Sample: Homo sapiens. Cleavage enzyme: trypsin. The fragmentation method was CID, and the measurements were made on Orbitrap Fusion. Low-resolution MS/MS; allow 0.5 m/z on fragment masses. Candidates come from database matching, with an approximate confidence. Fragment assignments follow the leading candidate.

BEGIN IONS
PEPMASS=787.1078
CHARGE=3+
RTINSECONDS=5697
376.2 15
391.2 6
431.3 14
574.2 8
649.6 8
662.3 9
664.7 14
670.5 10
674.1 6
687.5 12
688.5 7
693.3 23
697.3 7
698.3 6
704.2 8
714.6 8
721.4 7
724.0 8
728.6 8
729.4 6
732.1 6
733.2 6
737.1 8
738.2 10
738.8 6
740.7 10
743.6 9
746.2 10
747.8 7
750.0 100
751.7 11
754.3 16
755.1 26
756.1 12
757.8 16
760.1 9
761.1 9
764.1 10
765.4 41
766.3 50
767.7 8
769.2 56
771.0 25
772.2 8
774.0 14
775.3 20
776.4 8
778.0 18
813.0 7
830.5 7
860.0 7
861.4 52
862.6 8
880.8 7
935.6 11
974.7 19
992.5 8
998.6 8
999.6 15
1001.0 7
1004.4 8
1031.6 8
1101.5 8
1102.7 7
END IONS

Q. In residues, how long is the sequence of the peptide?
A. Length: 17 residues.

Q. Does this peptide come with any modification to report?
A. Yes, the peptide bears a TMT 6/10/11-plex tag on the N-terminus, acetylation on K4, carbamidomethylation on C15 and a TMT 6/10/11-plex tag on K17.

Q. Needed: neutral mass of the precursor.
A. Neutral mass = 3 × (m/z − 1.00728) = 2358.302 Da.

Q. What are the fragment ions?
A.
y1: 376.2
y9++: 664.7
y13++: 860.0
b8: 1031.6
b16++: 992.5
a5: 670.5
b6++ or y5++: 431.3
y10++ or b11++: 693.3
y11++ or b12++: 750.0
y5 or b6: 861.4
y6 or b7: 974.7

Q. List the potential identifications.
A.
  [TMT6plex]-AAVK[Acetyl]GYLGPEQLPDC[Carbamidomethyl]LK[TMT6plex] (prob. 99%)